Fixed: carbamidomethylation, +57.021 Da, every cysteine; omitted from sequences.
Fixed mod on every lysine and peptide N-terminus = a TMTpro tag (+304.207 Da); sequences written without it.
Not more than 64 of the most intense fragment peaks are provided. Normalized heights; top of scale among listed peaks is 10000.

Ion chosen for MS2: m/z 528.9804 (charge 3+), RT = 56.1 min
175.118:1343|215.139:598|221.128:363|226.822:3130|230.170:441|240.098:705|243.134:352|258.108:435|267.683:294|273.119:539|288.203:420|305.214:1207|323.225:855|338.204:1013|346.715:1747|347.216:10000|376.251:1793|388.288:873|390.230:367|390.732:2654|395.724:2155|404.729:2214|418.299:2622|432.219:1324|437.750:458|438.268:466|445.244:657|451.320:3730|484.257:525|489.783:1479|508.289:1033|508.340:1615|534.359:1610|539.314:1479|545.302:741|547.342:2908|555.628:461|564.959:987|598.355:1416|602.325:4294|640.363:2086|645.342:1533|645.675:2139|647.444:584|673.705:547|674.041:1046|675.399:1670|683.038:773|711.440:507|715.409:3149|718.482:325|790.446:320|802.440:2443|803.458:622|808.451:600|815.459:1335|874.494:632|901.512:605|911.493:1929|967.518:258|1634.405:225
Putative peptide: LEQQALM(+15.99)K
How sure: 99%
Modified residues: oxidation on M7; Calculated monoisotopic mass: 1583.9202 Da; Cleavages seen: 7 of 7; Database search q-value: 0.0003; Neutral mass: 1583.919 Da
Annotation:
  305.214 tag ion
  418.299 b1
  451.320 y1
  534.359 y2-CH4SO
  547.342 b2
  598.355 y2
  647.444 y3-CH4SO
  675.399 b3
  711.440 y3
  718.482 y4-CH4SO
  803.458 b4
  874.494 b5

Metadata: The peptides come from proteins digested with trypsin. Spectra were acquired on Orbitrap Fusion Lumos.